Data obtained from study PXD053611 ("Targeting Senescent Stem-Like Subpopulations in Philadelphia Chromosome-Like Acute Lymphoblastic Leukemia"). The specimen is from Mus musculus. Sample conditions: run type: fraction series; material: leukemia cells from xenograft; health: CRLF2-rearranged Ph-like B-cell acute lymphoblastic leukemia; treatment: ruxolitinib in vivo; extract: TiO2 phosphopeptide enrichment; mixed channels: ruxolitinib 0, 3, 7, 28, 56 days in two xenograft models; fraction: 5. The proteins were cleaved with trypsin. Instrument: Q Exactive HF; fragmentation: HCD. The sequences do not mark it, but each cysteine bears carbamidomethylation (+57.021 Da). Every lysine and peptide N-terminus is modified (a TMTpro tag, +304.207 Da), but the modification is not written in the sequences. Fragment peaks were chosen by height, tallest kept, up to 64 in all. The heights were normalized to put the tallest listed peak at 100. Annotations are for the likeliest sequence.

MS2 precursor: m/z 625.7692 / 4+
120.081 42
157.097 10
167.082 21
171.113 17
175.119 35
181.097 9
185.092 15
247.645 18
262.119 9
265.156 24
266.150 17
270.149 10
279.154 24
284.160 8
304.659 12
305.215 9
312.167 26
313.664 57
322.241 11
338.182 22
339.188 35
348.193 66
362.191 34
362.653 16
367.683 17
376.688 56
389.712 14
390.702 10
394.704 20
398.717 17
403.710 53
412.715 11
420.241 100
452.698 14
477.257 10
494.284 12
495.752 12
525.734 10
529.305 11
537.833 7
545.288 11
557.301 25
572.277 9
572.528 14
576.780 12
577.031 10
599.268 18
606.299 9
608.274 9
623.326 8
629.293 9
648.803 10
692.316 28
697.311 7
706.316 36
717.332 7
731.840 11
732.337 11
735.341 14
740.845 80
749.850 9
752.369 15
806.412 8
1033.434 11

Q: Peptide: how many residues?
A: Its length is 17 residues.

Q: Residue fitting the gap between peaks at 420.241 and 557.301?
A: Subtraction gives 137.060, which matches the residue mass of histidine (H) (137.059).

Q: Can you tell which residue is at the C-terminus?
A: R, arginine.

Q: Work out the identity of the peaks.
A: 120.081 (imm(F)); 157.097 (internal PS-CO); 167.082 (internal PS-H2O); 175.119 (y_1); 185.092 (internal PS); 247.645 (y_3²⁺); 262.119 (internal FN); 266.150 (internal PSV-H2O); 270.149 (b_2-H2O²⁺); 279.154 (b_2²⁺); 284.160 (internal PSV); 305.215 (cleaved tag); 312.167 (y_4²⁺); 313.664 (b_3-H3PO4²⁺); 338.182 (y_2); 362.191 (b_4-H3PO4²⁺); 362.653 (b_3²⁺); 367.683 (y_5-H2O²⁺); 376.688 (y_5²⁺); 412.715 (b_5-H3PO4²⁺); 420.241 (b_1); 452.698 (b_5-H2O²⁺); 477.257 (y_3-NH3); 494.284 (y_3); 525.734 (y_8-H3PO4²⁺); 529.305 (a_2); 557.301 (b_2); 599.268 (y_9-H3PO4²⁺); 606.299 (y_4-NH3); 623.326 (y_4); 648.803 (y_10-H3PO4²⁺); 692.316 (y_11-H3PO4²⁺); 735.341 (y_5-NH3); 740.845 (y_12-H3PO4²⁺); 752.369 (y_5)

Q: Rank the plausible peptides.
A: {"DHS(ph)PTPSVFNS(ph)DEERYR": "98%"}